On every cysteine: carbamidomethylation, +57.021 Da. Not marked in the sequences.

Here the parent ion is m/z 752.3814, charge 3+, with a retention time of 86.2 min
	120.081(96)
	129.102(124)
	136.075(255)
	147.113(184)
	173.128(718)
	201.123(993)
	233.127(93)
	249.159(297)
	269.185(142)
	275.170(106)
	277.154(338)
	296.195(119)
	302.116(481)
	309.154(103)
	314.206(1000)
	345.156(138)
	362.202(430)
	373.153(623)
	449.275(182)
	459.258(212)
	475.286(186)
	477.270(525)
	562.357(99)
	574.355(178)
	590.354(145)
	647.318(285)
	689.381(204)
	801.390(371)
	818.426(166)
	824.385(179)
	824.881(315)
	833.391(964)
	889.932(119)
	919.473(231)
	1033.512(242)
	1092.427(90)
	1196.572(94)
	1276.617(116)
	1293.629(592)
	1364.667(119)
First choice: SLLYIPGM(ox)APYNTEDVLSQK
Match confidence: 0.99
Other possibilities: none
Formula: C101H159N23O33S
Mass error: +1.4 ppm
Explained intensity: 93%
Order taken from the database: S1-L2, P6-M8
Peak annotations:
129.102  y(1)-H2O
136.075  imm Y
147.113  y(1)
173.128  a(2)
201.123  b(2)
249.159  internal LY-CO
275.170  y(2)
277.154  internal LY
296.195  b(3)-H2O
302.116  internal PGM(ox)
314.206  b(3)
362.202  y(3)
373.153  internal PGM(ox)A
449.275  a(4)
459.258  b(4)-H2O
475.286  y(4)
477.270  b(4)
562.357  a(5)
574.355  y(5)
590.354  b(5)
647.318  y(11)++
689.381  y(6)
801.390  y(7)-NH3
818.426  y(7)
824.385  y(15)-H2O++
824.881  y(15)-NH3++
833.391  y(15)++
889.932  y(16)++
919.473  y(8)
1033.512  y(9)
1196.572  y(10)
1293.629  y(11)
1364.667  y(12)

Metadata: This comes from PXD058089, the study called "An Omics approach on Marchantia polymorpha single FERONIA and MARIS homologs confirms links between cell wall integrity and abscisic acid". The sample under study is from Marchantia polymorpha. Conditions of this sample: run type: fraction series; material: thallus with rhizoids; pooled conditions: Tak-1, Tak-2, Mpfer-1, Mpmri-1; extract: strong cation exchange fractionation; fraction: SCX fraction 5. Digestion enzyme: trypsin. The instrument was Q Exactive Plus, and the fragmentation method was HCD.